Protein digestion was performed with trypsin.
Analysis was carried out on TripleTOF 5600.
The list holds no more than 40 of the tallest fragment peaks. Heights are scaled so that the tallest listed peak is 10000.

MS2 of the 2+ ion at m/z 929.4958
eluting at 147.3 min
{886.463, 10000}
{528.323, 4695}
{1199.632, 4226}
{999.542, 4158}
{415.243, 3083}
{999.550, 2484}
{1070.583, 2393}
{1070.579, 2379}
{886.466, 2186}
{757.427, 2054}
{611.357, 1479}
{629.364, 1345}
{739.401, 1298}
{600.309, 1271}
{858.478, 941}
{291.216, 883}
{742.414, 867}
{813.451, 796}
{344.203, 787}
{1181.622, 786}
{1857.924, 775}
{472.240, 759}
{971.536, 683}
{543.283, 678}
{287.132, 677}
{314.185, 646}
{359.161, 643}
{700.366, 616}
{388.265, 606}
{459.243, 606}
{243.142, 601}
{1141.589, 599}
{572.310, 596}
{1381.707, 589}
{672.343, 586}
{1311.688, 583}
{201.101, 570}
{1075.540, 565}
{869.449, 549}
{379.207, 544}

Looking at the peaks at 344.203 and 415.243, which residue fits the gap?
The match is alanine (A): gap 71.040, residue mass 71.037.

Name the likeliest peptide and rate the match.
[iTRAQ4plex]-QAAITQEIAEISAGAAAV, 99%

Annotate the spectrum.
internal SAGA at 287.132; b2 at 344.203; b3 at 415.243; internal ITQE at 472.240; b4 at 528.323; b5-H2O at 611.357; b5 at 629.364; b6 at 757.427; a7 at 858.478; b7-NH3 at 869.449; b7 at 886.466; b8 at 999.550; b9 at 1070.583; b10-H2O at 1181.622; b10 at 1199.632

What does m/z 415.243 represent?
The peak at m/z 415.243 is assigned to b3, which represents the first 3 residues (QAA), charge 1+.